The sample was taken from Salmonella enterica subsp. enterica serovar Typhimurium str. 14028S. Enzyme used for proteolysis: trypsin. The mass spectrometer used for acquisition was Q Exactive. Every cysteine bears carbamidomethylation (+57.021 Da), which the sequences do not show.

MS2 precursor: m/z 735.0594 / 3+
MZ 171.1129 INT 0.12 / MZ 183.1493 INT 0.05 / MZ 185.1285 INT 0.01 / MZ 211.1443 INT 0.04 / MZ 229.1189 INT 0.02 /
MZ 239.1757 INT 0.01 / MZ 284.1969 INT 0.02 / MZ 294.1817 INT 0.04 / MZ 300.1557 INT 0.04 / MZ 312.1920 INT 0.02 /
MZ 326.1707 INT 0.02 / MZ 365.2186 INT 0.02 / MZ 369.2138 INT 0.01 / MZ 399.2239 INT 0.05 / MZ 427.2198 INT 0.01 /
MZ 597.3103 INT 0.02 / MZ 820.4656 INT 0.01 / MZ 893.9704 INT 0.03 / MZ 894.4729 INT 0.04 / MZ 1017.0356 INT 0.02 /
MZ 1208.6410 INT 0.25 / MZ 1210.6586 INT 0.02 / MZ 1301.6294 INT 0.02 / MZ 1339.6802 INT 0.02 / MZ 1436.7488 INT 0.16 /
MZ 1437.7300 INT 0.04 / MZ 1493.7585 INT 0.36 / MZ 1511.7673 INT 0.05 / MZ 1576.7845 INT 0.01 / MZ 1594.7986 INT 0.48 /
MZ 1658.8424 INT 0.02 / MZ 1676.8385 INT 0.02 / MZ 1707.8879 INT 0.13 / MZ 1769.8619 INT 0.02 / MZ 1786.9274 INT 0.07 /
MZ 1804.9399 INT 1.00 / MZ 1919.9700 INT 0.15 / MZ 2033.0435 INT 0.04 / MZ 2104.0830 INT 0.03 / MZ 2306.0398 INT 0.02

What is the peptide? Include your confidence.
VALDPLTGPMPYQGRELAFK [99%]

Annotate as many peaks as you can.
y16 (1804.94); y14 (1594.80); y13 (1493.76); y10 (1208.64); y17 (1919.97); y15 (1707.89); b2 (171.11); y16-H2O (1786.93); b4 (399.22); int. PL-CO (183.15); y2 (294.18); y16-H2O++ isotope (894.47); int. ALD (300.16); y18 (2033.04); int. PL (211.14); y16-H2O++ (893.97); y19 (2104.08); y11 (1339.68); b3 (284.20); int. PLT (312.19); int. LD (229.12); y18++ (1017.04); int. PLTGPM (597.31); y3 (365.22); int. LDP (326.17); y7 (820.47); y14-H2O (1576.78); int. PLTG (369.21); int. DPLT (427.22); int. AL (185.13)

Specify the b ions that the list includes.
b2, b3 and b4.

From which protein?
Succinate--CoA ligase [ADP-forming] subunit beta (sucC, P66869, Salmonella typhimurium), residues 147 to 166 (not unique: other genes encoding it, 2).